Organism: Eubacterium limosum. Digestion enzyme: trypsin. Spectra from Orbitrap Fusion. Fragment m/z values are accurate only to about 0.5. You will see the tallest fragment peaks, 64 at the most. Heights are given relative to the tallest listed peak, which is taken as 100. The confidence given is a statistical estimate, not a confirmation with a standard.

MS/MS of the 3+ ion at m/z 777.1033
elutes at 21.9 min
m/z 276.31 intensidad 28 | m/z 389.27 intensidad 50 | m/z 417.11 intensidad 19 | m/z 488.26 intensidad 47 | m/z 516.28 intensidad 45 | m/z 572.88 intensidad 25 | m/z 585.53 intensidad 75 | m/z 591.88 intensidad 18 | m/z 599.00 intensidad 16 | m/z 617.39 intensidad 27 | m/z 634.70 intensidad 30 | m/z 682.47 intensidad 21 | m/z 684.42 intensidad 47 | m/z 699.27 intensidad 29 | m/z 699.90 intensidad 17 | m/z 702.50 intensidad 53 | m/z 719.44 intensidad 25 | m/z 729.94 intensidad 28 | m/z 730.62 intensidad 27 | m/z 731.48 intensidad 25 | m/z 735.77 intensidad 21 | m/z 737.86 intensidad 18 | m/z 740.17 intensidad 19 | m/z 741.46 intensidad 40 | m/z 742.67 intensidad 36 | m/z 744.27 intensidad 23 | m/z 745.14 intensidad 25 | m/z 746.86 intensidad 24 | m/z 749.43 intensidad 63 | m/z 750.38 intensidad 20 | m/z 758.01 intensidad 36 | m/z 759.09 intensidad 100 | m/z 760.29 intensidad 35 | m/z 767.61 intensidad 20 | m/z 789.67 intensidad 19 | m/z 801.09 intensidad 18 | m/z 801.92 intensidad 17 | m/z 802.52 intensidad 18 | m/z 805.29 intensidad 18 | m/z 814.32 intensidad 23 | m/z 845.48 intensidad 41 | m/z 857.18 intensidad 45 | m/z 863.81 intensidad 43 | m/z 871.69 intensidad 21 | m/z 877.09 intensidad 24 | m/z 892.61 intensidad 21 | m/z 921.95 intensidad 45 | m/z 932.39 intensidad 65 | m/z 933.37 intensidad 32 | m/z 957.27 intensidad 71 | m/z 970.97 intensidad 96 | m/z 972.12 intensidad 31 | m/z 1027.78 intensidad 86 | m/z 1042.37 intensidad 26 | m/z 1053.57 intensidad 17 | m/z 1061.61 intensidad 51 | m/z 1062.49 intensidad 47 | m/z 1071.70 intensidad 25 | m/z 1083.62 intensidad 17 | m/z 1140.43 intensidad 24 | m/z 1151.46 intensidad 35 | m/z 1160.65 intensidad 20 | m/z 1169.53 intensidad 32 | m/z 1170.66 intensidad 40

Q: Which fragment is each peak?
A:
m/z 389.27: y3+
m/z 488.26: y4+
m/z 617.39: y5+
m/z 730.62: y6+
m/z 845.48: y7+
m/z 932.39: y8+
m/z 1061.61: y9+
m/z 1160.65: y10+
m/z 814.32: y15++
m/z 863.81: y16++
m/z 957.27: y18++
m/z 1042.37: y20++
m/z 417.11: b4+
m/z 516.28: b5+
m/z 702.50: b7+
m/z 1169.53: b12+
m/z 585.53: b12++
m/z 699.27: b14++
m/z 857.18: b17++
m/z 921.95: b18++
m/z 970.97: b19++
m/z 1027.78: b20++
m/z 684.42: b7-H2O+
m/z 276.31: y2+ or a3+
m/z 933.37: y8+ isotope

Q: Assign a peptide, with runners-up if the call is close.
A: VFGIVSVSPAIVVESDIEVIEK (0.99)

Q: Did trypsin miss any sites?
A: Count: 0.